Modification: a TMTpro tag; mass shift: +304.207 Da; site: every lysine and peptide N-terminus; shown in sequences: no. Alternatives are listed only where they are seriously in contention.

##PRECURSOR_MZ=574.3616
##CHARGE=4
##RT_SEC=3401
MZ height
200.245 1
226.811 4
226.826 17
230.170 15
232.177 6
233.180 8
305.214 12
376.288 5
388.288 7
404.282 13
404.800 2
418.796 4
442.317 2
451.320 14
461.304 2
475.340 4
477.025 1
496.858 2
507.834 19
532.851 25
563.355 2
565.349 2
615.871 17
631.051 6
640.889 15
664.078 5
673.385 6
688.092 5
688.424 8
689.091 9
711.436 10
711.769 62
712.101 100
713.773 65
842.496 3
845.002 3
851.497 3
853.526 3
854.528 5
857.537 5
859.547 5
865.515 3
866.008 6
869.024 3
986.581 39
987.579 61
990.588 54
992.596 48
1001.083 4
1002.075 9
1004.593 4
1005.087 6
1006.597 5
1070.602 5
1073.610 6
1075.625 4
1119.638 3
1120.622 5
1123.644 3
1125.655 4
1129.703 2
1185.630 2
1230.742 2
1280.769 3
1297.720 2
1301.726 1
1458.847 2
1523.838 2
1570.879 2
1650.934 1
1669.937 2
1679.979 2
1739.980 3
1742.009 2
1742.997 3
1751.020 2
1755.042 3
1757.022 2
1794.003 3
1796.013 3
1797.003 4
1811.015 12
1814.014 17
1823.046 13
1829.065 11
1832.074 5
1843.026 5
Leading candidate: VKLDTDMKK
Match confidence: 0.99
Mods: only the fixed ones
Calculated mass: 2293.4186 Da
Share of listed intensity explained: 17%
Backbone bonds with an ion: 8 of 8
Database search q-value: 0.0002
Source protein: Peptidyl-prolyl cis-trans isomerase (fkpA, Q6MK44)
Position in protein: 24-32
Organism: Bdellovibrio bacteriovorus
Observed mass: 2293.417 Da
Order not fixed by the main ion series: none
Peak assignments: intact tag at 305.214, a1 at 376.288, b1 at 404.282, b2++ at 418.796, y2++ at 442.317, y1 at 451.320, b3++ at 475.340, y3++ at 507.834, b4++ at 532.851, y4++ at 565.349, y5++ at 615.871, y8+++ at 631.051, b6++ at 640.889, y6++ at 673.385, y5 at 1230.742, b6 at 1280.769, y7 at 1458.847

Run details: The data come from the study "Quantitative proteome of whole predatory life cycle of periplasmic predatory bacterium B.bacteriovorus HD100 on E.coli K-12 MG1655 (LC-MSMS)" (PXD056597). The biological source of the sample is Bdellovibrio bacteriovorus HD100. Sample details: strain: HD100 and K-12 MG1655; material: cell pellet; genotype: wild type; medium: Ca/HEPES buffer. The proteins were cleaved with trypsin. The instrument was Orbitrap Fusion Lumos.